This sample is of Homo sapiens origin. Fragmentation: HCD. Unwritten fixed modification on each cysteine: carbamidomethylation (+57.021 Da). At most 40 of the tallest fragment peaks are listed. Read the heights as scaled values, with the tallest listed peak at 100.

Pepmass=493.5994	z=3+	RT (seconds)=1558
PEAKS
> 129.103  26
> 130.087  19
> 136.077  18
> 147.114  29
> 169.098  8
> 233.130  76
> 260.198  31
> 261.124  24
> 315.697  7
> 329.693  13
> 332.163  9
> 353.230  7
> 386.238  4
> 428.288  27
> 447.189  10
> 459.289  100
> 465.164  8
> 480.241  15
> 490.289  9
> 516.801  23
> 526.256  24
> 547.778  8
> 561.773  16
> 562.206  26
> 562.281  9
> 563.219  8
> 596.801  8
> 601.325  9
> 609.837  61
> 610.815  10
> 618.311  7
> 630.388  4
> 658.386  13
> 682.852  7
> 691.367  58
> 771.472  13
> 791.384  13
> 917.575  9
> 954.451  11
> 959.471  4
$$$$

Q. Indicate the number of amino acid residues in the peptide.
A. The peptide has 13 residues.

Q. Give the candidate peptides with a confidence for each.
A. PYADDPVRHPALK
Probability correct: 99%
Alternatives: -

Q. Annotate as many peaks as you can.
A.
y1-H2O+: 129.103
y1-NH3+: 130.087
imm. Y: 136.077
y1+: 147.114
int PA: 169.098
a2+: 233.130
y2+: 260.198
b2+: 261.124
b3+: 332.163
int PVR: 353.230
y4+: 428.288
b4+: 447.189
y8++: 459.289
int YADD: 465.164
int PVRH: 490.289
y9++: 516.801
b9++: 526.256
y11-NH3++: 601.325
y11++: 609.837
y12-NH3++: 682.852
y12++: 691.367
y8+: 917.575

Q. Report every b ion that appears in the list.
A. b2, b3, b4 and b9.

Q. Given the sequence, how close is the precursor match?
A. The error is +5.8 ppm, given a calculated m/z of 493.5965.